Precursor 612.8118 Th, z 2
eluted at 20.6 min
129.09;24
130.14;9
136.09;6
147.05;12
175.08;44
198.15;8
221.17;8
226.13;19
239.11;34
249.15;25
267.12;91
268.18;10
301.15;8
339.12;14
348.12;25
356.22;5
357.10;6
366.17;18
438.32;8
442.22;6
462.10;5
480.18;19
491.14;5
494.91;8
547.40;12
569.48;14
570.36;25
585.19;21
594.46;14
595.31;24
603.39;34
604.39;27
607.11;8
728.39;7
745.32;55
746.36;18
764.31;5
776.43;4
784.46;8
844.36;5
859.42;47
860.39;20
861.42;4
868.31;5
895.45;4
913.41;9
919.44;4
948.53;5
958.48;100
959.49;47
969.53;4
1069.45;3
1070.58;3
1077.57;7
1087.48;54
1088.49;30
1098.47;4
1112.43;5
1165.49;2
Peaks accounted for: 175.08 (y1), 239.11 (a2), 249.15 (b2-H2O), 267.12 (b2), 348.12 (b3-H2O), 366.17 (b3), 462.10 (b4-H2O), 480.18 (b4), 603.39 (precursor-H2O++), 728.39 (y6-NH3), 745.32 (y6), 746.36 (y6 isotope), 859.42 (y7), 860.39 (y7 isotope), 919.44 (b8-H2O), 958.48 (y8), 959.49 (y8 isotope), 1069.45 (y9-H2O), 1070.58 (y9-NH3), 1087.48 (y9), 1088.49 (y9 isotope)
Best match: HEVNPQMTLR (99%)
Modified residues: none
Molecular formula: C51H85N17O16S
Monoisotopic mass: 1223.6081 Da
Precursor error: +0.8 ppm
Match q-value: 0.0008
Observed mass: 1223.609 Da
Stretches of unproven order: P5-L9

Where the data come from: Proteolysis was carried out with trypsin. Fragmentation: HCD; instrument: Orbitrap Fusion. Fragment tolerance: 0.5 m/z.